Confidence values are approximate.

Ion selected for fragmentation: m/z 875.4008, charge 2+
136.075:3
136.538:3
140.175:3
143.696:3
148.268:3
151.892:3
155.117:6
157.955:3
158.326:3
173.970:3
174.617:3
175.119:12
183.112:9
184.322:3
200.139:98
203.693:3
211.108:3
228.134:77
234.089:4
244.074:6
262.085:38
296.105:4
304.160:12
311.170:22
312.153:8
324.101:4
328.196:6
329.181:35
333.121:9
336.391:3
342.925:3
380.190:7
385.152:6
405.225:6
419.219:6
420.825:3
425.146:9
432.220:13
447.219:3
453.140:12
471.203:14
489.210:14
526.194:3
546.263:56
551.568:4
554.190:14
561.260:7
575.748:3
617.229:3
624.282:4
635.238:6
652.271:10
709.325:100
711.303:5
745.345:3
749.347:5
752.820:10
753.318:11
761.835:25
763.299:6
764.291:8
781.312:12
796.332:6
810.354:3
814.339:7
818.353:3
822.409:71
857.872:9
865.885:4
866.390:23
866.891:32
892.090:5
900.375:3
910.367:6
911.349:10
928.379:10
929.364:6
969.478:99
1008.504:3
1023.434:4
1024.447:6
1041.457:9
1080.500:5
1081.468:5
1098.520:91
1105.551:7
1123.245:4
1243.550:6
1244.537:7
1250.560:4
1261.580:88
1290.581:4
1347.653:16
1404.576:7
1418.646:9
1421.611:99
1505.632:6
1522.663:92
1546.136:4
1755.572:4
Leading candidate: NLTC[Carbamidomethyl]YEFLYNQER (0.99)
Mods: carbamidomethylation on C4; Chemical formula: C77H112N20O25S; Intensity explained: 84%; Bond coverage: 11 of 12; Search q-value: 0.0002; Species: Schizosaccharomyces pombe; Stretches of unproven order: N1-L2
Marked peaks: 136.075 imm. Y | 175.119 y1 | 200.139 a2 | 211.108 b2-NH3 | 228.134 b2 | 234.089 internal TC[Carbamidomethyl]-CO | 244.074 internal TC[Carbamidomethyl]-H2O | 262.085 internal TC[Carbamidomethyl] | 296.105 internal C[Carbamidomethyl]Y-CO | 304.160 y2 | 311.170 b3-H2O | 312.153 b3-NH3 | 324.101 internal C[Carbamidomethyl]Y | 329.181 b3 | 425.146 internal TC[Carbamidomethyl]Y | 432.220 y3 | 453.140 internal C[Carbamidomethyl]YE | 471.203 b4-H2O | 489.210 b4 | 546.263 y4 | 554.190 internal TC[Carbamidomethyl]YE | 624.282 a5 | 635.238 b5-NH3 | 652.271 b5 | 709.325 y5 | 711.303 y10(2+) | 752.820 y11-H2O(2+) | 753.318 y11-NH3(2+) | 761.835 y11(2+) | 763.299 b6-H2O | 764.291 b6-NH3 | 781.312 b6 | 822.409 y6 | 866.390 prec-H2O(2+) | 866.891 prec-NH3(2+) | 910.367 b7-H2O | 911.349 b7-NH3 | 928.379 b7 | 969.478 y7 | 1024.447 b8-NH3 | 1041.457 b8 | 1080.500 y8-H2O | 1098.520 y8 | 1244.537 y9-NH3 | 1261.580 y9 | 1404.576 y10-NH3 | 1421.611 y10 | 1505.632 y11-NH3 | 1522.663 y11

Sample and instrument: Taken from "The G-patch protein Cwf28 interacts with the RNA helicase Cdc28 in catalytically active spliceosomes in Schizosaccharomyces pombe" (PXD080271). Derived from Schizosaccharomyces pombe. Experimental condition: strain: h- cwf28-TAP::KanMX4; genotype: Cwf28 C-terminally TAP-tagged; material: tandem affinity purification eluate from cells; treatment: bait: Cwf28-TAP; medium: YE + 5S, 32 °C; extract: tandem affinity purification, tryptic digest. Proteins were proteolysed with trypsin. Acquired on LTQ Orbitrap Elite with HCD.